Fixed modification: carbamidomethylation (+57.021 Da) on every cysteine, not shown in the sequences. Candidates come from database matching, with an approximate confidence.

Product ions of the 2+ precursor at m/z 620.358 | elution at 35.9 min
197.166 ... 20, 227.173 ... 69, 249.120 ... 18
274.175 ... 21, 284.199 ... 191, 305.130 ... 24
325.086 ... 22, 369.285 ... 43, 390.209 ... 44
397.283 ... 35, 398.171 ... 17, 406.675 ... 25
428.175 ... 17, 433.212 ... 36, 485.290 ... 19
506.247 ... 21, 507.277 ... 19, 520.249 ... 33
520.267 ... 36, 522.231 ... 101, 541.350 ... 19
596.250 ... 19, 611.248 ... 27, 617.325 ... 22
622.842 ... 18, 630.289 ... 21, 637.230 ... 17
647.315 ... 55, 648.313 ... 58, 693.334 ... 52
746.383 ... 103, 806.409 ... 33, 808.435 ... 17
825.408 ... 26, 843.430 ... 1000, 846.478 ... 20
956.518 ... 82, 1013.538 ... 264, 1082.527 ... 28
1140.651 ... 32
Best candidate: ILGLPVQEGTGR 99%
Theoretical neutral mass: 1238.6983 Da
Share of listed intensity explained: 71%
Bond coverage: 6 of 11
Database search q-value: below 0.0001
Species: Brucella abortus
Residues the ladder does not order: Q7-E8, G9-R12
Fragment matches:
197.166 ... 20 unassigned, 227.173 ... 69 b2, 249.120 ... 18 unassigned
274.175 ... 21 unassigned, 284.199 ... 191 b3, 305.130 ... 24 unassigned
325.086 ... 22 unassigned, 369.285 ... 43 a4, 390.209 ... 44 y4
397.283 ... 35 b4, 398.171 ... 17 unassigned, 406.675 ... 25 unassigned
428.175 ... 17 unassigned, 433.212 ... 36 unassigned, 485.290 ... 19 unassigned
506.247 ... 21 unassigned, 507.277 ... 19 y10^2, 520.249 ... 33 unassigned
520.267 ... 36 unassigned, 522.231 ... 101 unassigned, 541.350 ... 19 unassigned
596.250 ... 19 unassigned, 611.248 ... 27 unassigned, 617.325 ... 22 unassigned
622.842 ... 18 unassigned, 630.289 ... 21 y6-17, 637.230 ... 17 unassigned
647.315 ... 55 y6, 648.313 ... 58 unassigned, 693.334 ... 52 unassigned
746.383 ... 103 y7, 806.409 ... 33 unassigned, 808.435 ... 17 unassigned
825.408 ... 26 unassigned, 843.430 ... 1000 y8, 846.478 ... 20 unassigned
956.518 ... 82 y9, 1013.538 ... 264 y10, 1082.527 ... 28 unassigned
1140.651 ... 32 unassigned

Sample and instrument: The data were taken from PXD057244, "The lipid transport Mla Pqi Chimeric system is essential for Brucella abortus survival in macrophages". The biological material was derived from Brucella abortus. Sample details: material: cell lysate; extract: Strep-tag affinity pull-down of MpcA (MagStrep XT beads). The sample was digested using trypsin. The experiment used timsTOF Pro as its mass spectrometer.